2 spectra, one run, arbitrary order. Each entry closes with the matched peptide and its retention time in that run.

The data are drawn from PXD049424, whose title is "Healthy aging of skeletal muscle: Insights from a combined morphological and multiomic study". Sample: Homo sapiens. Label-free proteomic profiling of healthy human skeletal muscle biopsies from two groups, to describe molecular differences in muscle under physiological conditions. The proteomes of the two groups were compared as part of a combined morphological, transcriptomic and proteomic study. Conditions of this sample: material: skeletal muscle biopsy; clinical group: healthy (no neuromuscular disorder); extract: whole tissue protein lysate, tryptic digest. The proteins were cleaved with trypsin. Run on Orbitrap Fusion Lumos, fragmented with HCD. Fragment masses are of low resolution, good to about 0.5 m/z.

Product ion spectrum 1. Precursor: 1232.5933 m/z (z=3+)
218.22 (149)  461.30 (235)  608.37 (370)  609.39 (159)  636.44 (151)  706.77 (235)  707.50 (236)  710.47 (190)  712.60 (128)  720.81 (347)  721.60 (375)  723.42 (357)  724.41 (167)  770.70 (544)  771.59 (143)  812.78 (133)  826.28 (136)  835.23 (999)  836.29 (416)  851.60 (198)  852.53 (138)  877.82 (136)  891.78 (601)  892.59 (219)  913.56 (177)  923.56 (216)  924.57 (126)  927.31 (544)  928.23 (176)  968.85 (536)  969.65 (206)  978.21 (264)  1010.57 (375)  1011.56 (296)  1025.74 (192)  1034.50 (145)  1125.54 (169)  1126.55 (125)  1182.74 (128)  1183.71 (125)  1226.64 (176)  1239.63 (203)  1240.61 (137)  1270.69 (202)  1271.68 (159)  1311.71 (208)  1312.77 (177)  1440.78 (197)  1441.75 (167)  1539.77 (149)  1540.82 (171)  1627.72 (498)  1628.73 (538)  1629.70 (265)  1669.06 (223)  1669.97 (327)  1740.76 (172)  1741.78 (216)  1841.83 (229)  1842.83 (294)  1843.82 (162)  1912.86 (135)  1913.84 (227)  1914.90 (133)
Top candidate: NDKPVRPGQYDGLVELATICALCNDSSLDFNEAK, 99%
Fragment annotation: 218.22 [y2] | 461.30 [y4] | 608.37 [y5] | 609.39 [y5 13C] | 710.47 [b6] | 720.81 [b13++] | 723.42 [y6] | 724.41 [y6 13C] | 770.70 [b14++] | 835.23 [b15++] | 891.78 [b16++] | 913.56 [y17-H2O++] | 923.56 [y8] | 924.57 [y8 13C] | 927.31 [b17++] | 968.85 [b18-H2O++] | 1010.57 [y9] | 1011.56 [y9 13C] | 1034.50 [b19++] | 1125.54 [y10] | 1126.55 [y10 13C] | 1226.64 [precursor-H2O+++] | 1239.63 [y11] | 1240.61 [y11 13C] | 1270.69 [b11] | 1271.68 [b11 13C] | 1440.78 [b13] | 1441.75 [b13 13C] | 1539.77 [b14] | 1540.82 [b14 13C] | 1629.70 [y15] | 1669.97 [y31++]
Eluted at 83.8 min

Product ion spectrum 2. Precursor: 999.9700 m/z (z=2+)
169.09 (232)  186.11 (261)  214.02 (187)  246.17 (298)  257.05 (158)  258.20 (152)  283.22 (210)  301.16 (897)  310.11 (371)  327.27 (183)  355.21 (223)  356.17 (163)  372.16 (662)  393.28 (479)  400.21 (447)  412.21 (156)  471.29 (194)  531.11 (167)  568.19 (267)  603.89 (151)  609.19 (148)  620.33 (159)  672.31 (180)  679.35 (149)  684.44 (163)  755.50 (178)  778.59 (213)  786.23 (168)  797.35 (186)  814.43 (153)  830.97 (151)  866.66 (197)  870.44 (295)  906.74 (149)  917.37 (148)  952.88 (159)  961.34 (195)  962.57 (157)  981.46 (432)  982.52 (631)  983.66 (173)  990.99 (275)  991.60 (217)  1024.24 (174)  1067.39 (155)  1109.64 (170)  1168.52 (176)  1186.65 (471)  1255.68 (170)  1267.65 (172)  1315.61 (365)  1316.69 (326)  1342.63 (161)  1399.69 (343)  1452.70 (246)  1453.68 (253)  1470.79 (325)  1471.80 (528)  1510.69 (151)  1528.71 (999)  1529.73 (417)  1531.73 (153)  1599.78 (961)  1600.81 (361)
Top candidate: VSNVAGGVEC[Glutathione]SANLFVK, 90%
Fragment annotation: 169.09 [b2-H2O] | 246.17 [y2] | 283.22 [b3-H2O] | 301.16 [b3] | 393.28 [y3] | 400.21 [b4] | 471.29 [b5] | 568.19 [b7-NH3] | 620.33 [y5] | 684.44 [b8] | 778.59 [y7] | 990.99 [precursor-H2O++] | 1168.52 [y8-H2O] | 1186.65 [y8] | 1315.61 [y9] | 1316.69 [y9 13C] | 1453.68 [y11-H2O] | 1471.80 [y11] | 1510.69 [y12-H2O] | 1528.71 [y12] | 1529.73 [y12 13C] | 1599.78 [y13] | 1600.81 [y13 13C]
Eluted at 52.4 min